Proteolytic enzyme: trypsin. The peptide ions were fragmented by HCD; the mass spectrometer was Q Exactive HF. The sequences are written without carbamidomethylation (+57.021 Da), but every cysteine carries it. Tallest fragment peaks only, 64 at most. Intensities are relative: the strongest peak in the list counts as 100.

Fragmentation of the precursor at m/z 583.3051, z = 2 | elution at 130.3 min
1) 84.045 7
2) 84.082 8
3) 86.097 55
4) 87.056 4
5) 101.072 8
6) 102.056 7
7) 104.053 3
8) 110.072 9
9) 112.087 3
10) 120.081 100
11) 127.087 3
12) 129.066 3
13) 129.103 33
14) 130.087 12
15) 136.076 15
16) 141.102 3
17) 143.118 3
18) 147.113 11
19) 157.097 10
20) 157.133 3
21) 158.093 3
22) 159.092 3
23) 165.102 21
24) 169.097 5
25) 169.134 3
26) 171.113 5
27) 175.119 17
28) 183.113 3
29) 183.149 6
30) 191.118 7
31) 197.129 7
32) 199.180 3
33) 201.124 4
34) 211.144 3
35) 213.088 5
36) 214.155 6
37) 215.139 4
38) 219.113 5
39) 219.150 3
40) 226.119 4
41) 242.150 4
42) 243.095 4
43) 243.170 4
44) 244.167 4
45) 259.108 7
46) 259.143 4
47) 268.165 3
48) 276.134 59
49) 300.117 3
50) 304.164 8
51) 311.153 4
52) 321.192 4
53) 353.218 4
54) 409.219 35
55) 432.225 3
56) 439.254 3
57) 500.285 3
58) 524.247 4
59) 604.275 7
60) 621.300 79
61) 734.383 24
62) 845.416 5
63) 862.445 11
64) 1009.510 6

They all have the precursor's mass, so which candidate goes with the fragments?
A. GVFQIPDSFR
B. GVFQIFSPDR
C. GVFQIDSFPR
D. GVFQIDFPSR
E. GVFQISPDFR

Best fit: A
How many b and y ions does each candidate match? 11 for A, 9 for B, 9 for C, 9 for D and 9 for E.

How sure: 99%
Fragment ions:
84.045: Q-NH3 immonium
86.097: L/I immonium
101.072: Q immonium
112.087: R-NH3 immonium
120.081: F immonium
129.103: a(2)
157.097: b(2)
158.093: y(1)-NH3
175.119: y(1)
183.149: internal IP-CO
211.144: internal IP
213.088: internal PD
214.155: internal QI-CO
242.150: internal QI
276.134: internal FQ
300.117: internal PDS
304.164: b(3)
311.153: y(5)^2
409.219: y(3)
432.225: b(4)
524.247: y(4)
604.275: y(5)-NH3
621.300: y(5)
734.383: y(6)
845.416: y(7)-NH3
862.445: y(7)
1009.510: y(8)